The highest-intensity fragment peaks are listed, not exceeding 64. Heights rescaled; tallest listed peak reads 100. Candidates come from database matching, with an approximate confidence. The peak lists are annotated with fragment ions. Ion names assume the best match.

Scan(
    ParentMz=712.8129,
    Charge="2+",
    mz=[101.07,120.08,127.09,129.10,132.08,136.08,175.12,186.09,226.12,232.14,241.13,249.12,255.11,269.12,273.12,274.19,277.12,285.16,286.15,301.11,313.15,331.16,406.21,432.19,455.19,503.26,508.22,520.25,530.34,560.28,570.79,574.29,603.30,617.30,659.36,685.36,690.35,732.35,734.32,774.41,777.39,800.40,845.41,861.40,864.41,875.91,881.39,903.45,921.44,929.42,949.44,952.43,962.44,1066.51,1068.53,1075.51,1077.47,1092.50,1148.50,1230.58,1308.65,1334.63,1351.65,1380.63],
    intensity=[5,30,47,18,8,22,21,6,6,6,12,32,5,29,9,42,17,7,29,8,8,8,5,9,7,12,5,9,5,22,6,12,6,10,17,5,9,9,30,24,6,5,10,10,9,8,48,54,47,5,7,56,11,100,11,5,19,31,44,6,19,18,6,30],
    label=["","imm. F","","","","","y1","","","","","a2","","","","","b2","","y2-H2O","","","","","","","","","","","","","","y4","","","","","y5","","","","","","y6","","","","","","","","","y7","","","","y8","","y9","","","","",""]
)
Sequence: FEADTEEE[Carbamidomethyl]LER (prob. 50%); else FEADTEEELE[Carbamidomethyl]R (prob. 20%)
The peaks do not settle the modification site.
Observed mass: 1423.611 Da

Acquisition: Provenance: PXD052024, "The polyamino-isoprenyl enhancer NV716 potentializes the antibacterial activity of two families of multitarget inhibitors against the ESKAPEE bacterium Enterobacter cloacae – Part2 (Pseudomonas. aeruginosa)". The sample was prepared from Pseudomonas aeruginosa BWHPSA046. The sample: strain: PAO1; material: total cell lysate; extract: streptavidin enrichment of desthiobiotin-clicked proteins. Cleavage enzyme: trypsin. Recorded on Q Exactive Plus. Processing: isotope clusters collapsed and converted to charge 1; other peaks left as measured.